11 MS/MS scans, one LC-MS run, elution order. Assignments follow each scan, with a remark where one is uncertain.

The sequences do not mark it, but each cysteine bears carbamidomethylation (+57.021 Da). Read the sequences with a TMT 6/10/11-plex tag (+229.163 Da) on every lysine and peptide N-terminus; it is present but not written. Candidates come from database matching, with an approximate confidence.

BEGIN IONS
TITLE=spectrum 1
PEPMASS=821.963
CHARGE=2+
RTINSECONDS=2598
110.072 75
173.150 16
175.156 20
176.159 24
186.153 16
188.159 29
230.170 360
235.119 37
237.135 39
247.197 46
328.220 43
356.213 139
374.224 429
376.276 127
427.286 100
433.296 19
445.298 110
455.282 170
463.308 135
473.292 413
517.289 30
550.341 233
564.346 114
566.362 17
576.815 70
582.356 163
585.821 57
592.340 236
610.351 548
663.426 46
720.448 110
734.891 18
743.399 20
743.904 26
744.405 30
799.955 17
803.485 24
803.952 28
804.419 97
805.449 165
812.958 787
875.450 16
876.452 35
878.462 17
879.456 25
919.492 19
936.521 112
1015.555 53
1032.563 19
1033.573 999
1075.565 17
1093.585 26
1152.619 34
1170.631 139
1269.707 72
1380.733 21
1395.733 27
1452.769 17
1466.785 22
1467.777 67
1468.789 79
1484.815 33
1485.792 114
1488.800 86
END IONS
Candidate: none found

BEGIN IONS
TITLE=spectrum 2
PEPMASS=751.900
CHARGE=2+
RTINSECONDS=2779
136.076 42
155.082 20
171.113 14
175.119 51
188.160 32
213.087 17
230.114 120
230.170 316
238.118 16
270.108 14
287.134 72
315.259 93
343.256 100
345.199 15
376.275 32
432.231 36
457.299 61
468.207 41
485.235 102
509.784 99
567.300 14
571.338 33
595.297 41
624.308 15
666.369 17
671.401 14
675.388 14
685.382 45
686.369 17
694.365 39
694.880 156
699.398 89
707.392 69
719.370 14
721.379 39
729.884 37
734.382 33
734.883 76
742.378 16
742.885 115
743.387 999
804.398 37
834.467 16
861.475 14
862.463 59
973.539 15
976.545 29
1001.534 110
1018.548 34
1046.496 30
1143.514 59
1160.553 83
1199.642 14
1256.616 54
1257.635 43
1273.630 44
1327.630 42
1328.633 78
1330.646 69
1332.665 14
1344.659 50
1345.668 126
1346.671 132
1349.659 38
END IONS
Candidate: LNNQYRPTGPN, 0.99
Formula: C62[13C]4H104N19[15N]O20 | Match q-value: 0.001 | Protein: Myeloperoxidase (Mpo, P11247) | Residues: 486-496
Peak assignments:
136.076,Imm-Y
155.082,int. GP
213.087,y_2-NH3
230.114,y_2
230.170,whole tag
270.108,y_3-NH3
287.134,y_3
315.259,a_1
343.256,b_1
457.299,b_2
468.207,y_5-NH3
485.235,y_5
509.784,b_6++
571.338,b_3
624.308,y_6-NH3
671.401,a_4
699.398,b_4
742.885,parent-H2O++
743.387,parent-NH3++
804.398,y_7
834.467,a_5
862.463,b_5
1001.534,b_6-NH3
1018.548,b_6
1046.496,y_9
1143.514,y_10-NH3
1160.553,y_10
1199.642,b_8-NH3

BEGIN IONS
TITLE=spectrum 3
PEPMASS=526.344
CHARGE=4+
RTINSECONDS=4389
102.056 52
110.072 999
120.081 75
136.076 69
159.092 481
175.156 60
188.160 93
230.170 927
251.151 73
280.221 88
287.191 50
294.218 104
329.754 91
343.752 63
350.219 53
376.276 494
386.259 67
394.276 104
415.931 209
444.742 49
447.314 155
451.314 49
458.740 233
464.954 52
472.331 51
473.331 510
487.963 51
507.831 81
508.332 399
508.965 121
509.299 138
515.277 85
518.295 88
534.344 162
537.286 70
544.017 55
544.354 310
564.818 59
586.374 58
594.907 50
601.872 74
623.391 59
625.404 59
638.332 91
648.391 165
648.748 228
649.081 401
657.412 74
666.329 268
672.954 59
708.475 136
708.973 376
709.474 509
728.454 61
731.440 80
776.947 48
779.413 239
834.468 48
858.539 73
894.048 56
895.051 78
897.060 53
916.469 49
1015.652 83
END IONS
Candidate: KVTLDWAKPK, 0.99
Formula: C88[13C]16H172N18[15N]4O22 | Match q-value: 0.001 | Protein: Nucleolin (Ncl, P09405) | Residues: 636-645
Peak assignments:
159.092,Imm-W
230.170,whole tag
294.218,b_1++
343.752,b_2++
376.276,y_1
394.276,b_3++
451.314,y_4++
473.331,y_2
508.332,b_5++
544.017,b_8+++
544.354,y_5++
601.872,y_6++
1015.652,b_5

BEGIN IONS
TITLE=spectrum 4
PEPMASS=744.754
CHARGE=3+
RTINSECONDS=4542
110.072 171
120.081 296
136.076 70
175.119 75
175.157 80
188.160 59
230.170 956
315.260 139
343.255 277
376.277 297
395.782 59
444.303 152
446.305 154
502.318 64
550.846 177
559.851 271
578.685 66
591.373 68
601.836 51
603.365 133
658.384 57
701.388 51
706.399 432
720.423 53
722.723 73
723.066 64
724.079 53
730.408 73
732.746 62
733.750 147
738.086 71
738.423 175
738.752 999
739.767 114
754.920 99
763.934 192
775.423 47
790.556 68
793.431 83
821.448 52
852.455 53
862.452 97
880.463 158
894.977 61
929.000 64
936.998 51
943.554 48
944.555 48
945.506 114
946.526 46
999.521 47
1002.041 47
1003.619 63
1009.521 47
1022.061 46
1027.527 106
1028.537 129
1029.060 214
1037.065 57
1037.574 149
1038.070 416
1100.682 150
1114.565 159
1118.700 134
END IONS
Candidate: LTFDSSFSP[Oxidation]NTGKK, 0.70; alternatively something else, 0.30
Peak assignments:
120.081,Imm-F
230.170,whole tag
315.260,a_1
343.255,b_1
376.277,y_1
395.782,y_3++
444.303,b_2
446.305,y_4++
550.846,y_6-H2O++
559.851,y_6++
591.373,b_3
603.365,y_7++
706.399,b_4
720.423,y_9++
738.752,parent-H2O+++
763.934,y_10++
775.423,b_5-H2O
790.556,y_3
793.431,b_5
821.448,y_11++
862.452,b_6-H2O
880.463,b_6
894.977,y_12++
929.000,b_13++
936.998,y_13-NH3++
945.506,y_13++
1009.521,b_7-H2O
1027.527,b_7
1028.537,b_7 isotope
1100.682,y_6-H2O
1114.565,b_8
1118.700,y_6

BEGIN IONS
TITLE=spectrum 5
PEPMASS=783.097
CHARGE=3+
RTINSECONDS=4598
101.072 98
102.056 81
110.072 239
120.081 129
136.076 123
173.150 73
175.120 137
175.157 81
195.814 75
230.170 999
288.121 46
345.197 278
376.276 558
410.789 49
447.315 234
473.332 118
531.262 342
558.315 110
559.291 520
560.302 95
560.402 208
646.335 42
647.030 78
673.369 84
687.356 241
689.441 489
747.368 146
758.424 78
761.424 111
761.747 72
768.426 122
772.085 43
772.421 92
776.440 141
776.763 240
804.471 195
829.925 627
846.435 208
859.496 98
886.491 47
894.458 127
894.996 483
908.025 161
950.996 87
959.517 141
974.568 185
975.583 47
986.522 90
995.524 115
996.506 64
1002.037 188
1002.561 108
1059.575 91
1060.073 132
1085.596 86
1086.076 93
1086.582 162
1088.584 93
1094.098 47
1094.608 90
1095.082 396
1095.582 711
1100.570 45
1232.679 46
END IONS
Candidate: QAAVLM[Oxidation]EQ[Deamidated]ERQQEIAK, 0.15; alternatively QAAVLM[Oxidation]EQERQQ[Deamidated]EIAK, 0.10; alternatively QAAVLM[Oxidation]EQERQ[Deamidated]QEIAK, 0.05; alternatively something else, 0.70
The peaks do not settle the modification site.
Peak assignments for the first candidate:
101.072,Imm-Q
102.056,Imm-E
230.170,whole tag
376.276,y_1
447.315,y_2
560.402,y_3
689.441,y_4
829.925,b_12++
859.496,b_6
894.458,b_13++
950.996,b_14++
986.522,b_15++
995.524,y_15++
1100.570,b_8-NH3

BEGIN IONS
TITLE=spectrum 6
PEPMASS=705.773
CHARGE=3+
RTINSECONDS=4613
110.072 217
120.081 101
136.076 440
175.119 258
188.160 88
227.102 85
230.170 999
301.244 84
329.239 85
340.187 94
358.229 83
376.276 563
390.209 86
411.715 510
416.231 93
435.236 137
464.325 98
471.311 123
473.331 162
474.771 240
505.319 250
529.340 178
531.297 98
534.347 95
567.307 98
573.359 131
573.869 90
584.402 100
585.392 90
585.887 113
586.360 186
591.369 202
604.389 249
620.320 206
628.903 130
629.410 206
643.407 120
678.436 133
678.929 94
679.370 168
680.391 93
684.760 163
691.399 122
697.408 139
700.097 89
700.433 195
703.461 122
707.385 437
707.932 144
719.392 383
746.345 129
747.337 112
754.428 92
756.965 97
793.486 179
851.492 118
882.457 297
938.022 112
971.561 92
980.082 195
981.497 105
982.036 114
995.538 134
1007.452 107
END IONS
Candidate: KILQ[Deamidated]DGGLQVVEK, 0.75; alternatively something else, 0.25
Peak assignments:
230.170,whole tag
376.276,y_1
505.319,y_2
529.340,b_5++
586.360,b_7++
604.389,y_3
700.097,parent-NH3+++
700.433,parent-NH3+++ isotope
703.461,y_4

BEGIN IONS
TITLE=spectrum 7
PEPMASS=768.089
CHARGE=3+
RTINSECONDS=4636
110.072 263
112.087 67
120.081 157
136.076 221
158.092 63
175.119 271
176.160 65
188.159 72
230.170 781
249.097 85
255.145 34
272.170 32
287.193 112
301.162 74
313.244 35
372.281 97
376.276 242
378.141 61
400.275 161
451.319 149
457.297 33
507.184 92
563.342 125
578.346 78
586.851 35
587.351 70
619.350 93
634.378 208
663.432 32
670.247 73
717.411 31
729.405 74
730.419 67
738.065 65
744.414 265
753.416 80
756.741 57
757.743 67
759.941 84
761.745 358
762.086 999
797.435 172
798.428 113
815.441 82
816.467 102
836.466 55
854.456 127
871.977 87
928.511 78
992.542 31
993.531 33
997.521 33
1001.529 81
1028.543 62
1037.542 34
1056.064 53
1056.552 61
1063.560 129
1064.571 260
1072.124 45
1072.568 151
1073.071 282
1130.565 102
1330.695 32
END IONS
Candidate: unassigned

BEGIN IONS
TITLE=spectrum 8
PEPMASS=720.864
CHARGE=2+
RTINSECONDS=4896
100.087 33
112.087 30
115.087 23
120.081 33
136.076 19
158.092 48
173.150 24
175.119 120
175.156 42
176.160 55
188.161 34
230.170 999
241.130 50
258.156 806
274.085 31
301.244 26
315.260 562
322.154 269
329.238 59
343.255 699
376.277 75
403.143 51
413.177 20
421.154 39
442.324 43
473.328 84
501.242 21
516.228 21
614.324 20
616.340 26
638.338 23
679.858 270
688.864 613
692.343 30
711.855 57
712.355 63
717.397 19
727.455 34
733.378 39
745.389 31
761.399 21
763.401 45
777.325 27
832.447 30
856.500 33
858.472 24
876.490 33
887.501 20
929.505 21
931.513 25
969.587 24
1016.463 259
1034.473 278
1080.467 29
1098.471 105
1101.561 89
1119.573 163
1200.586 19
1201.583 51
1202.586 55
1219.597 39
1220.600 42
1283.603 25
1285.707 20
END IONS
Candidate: IP[Oxidation]CFLAGDM[Oxidation]R, 0.75; alternatively something else, 0.25
Peak assignments:
112.087,Imm-R-NH3
120.081,Imm-F
158.092,y_1-NH3
175.119,y_1
230.170,whole tag
258.156,y_2-CH4SO
315.260,a_1
322.154,y_2
343.255,b_1
421.154,int. P[Oxidation]CF
501.242,y_5-CH4SO
614.324,y_6-CH4SO
688.864,parent-CH4SO++
711.855,parent-H2O++
712.355,parent-NH3++
745.389,b_4-H2O
761.399,y_7-CH4SO
763.401,b_4
858.472,b_5-H2O
876.490,b_5
929.505,b_6-H2O
1034.473,y_9-CH4SO
1080.467,y_9-H2O
1098.471,y_9
1101.561,b_8-H2O
1119.573,b_8

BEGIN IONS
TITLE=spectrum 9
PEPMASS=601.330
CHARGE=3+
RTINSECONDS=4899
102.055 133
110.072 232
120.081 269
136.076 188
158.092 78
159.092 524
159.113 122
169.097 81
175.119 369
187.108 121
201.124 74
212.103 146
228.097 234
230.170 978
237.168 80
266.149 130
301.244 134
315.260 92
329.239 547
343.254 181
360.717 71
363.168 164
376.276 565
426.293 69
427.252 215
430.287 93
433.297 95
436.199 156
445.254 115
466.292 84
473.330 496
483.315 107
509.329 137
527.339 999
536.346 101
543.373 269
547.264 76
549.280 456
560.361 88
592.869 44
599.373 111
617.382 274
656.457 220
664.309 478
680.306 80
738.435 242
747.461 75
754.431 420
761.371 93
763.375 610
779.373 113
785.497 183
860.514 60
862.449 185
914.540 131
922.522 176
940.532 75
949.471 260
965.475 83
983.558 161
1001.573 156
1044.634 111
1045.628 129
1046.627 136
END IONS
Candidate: VPTP[Oxidation]NVSVVDLTCR, 0.70; alternatively something else, 0.30
Peak assignments:
158.092,y_1-NH3
175.119,y_1
230.170,whole tag
301.244,a_1
329.239,b_1
426.293,b_2
427.252,int. VVDL
436.199,y_3
509.329,b_3-H2O
527.339,b_3
549.280,y_4
664.309,y_5
754.431,b_5
763.375,y_6
862.449,y_7
922.522,b_7-H2O
940.532,b_7
949.471,y_8

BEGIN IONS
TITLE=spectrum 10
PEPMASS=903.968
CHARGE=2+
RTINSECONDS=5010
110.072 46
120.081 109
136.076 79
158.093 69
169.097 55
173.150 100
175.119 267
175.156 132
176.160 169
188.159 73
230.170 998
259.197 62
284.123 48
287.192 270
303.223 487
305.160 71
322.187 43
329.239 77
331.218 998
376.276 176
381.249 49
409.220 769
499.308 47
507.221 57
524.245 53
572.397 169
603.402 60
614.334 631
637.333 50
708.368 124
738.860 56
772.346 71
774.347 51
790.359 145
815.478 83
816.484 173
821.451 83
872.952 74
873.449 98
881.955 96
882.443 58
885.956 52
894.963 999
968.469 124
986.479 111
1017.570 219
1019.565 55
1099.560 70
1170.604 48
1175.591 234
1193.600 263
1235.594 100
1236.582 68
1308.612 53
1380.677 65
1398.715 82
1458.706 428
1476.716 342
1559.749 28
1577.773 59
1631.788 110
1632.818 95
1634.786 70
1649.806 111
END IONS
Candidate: TPADCP[Oxidation]VIAIDSFR, 0.75; alternatively something else, 0.25
Peak assignments:
120.081,Imm-F
158.093,y_1-NH3
169.097,int. PA
175.119,y_1
230.170,whole tag
284.123,int. PAD
303.223,a_1
305.160,y_2-NH3
322.187,y_2
331.218,b_1
409.220,y_3
499.308,b_3
507.221,y_4-NH3
524.245,y_4
614.334,b_4
637.333,y_5
708.368,y_6
738.860,y_13++
821.451,y_7
894.963,parent-H2O++
968.469,b_7-H2O
986.479,b_7
1099.560,b_8
1170.604,b_9
1175.591,y_10-H2O
1193.600,y_10
1398.715,b_11
1458.706,y_13-H2O
1476.716,y_13
1632.818,b_13

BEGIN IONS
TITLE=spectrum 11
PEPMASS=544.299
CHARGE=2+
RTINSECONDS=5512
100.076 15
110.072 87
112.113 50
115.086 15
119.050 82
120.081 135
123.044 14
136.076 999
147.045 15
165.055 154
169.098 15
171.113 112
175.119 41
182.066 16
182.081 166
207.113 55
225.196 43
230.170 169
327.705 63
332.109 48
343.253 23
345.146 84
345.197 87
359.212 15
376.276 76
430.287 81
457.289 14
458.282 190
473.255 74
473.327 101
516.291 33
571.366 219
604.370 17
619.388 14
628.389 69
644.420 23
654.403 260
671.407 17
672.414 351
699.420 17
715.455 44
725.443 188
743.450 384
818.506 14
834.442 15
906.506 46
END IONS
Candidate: DLLTAYY, 0.99
Formula: C49[13C]4H79N8[15N]O15 | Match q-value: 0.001 | Protein: Protein disulfide-isomerase A3 (Pdia3, P27773) | Residues: 259-265
Peak assignments:
136.076,Imm-Y
182.081,y_1
230.170,whole tag
345.146,y_2
345.197,b_1
430.287,a_2
458.282,b_2
571.366,b_3
644.420,a_4
654.403,b_4-H2O
672.414,b_4
715.455,a_5
725.443,b_5-H2O
743.450,b_5
906.506,b_6

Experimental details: Biological source: Mus musculus. The study asks how loss of the tRNA-modifying Elongator subunit Elp3 changes the proteome of mouse bone marrow myeloid progenitors. Three pooled control (Elp3fl/fl) and three Elp3-deficient (Elp3fl/fl vav-iCre) samples were labelled with TMT 6-plex, combined and analysed together. Sample conditions: material: bone marrow myeloid progenitor cells (Lineage- Sca1- Kit+); genotypes mixed: control (Elp3 floxed) and Elp3-deficient (Elp3 floxed vav-iCre), 3 each. Proteolytic enzyme: trypsin. Spectra from Q Exactive.